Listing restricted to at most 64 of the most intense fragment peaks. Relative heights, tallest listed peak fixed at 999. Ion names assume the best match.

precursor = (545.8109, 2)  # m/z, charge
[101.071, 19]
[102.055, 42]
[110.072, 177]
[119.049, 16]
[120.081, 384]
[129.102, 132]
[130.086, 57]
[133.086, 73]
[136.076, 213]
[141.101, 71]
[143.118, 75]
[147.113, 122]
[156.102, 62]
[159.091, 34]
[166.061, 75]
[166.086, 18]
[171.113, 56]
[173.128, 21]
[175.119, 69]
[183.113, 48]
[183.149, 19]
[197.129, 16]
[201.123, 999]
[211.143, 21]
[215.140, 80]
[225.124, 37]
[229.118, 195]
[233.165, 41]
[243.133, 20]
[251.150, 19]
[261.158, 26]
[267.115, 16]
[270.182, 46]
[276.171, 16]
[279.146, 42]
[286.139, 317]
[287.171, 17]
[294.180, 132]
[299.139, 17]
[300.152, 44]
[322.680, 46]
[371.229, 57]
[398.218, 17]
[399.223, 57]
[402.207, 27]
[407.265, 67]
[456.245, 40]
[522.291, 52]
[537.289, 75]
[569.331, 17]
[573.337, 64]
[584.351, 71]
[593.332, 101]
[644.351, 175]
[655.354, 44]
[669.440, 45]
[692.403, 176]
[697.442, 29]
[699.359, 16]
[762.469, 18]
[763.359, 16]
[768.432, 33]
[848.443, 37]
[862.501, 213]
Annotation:
  147.113 y1+
  294.180 y2+
  407.265 y3+
  522.291 y4+
  593.332 y5+
  692.403 y6+
  862.501 y8+
  229.118 b2+
  286.139 b3+
  399.223 b4+
  569.331 b6+
  129.102 y1-H2O+
  130.086 y1-NH3+
  276.171 y2-H2O+
  201.123 a2+
  371.229 a4+
  143.118 int. IG-CO
  171.113 int. IG
  233.165 int. LF-CO
  261.158 int. LF
  270.182 int. GIV
  300.152 int. ADL
  120.081 immonium F
Shortlist:
#1 DIGIVADLFK: confident
Modified residues: none | Elemental formula: C51H83N11O15 | Calculated monoisotopic mass: 1089.6070 Da | Error: +0.2 ppm | Matched intensity: 63% | Bond coverage: 8 of 9 | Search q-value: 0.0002 | From protein: LD07532p (wal, Q7KLW5) | Organism: Drosophila melanogaster | Neutral mass: 1089.607 Da | Residues whose order the peaks leave open: D1-I2

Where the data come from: This one is from Drosophila melanogaster. Digestion was done with trypsin. Mass spectrometer: Q Exactive. Fragmentation method: HCD.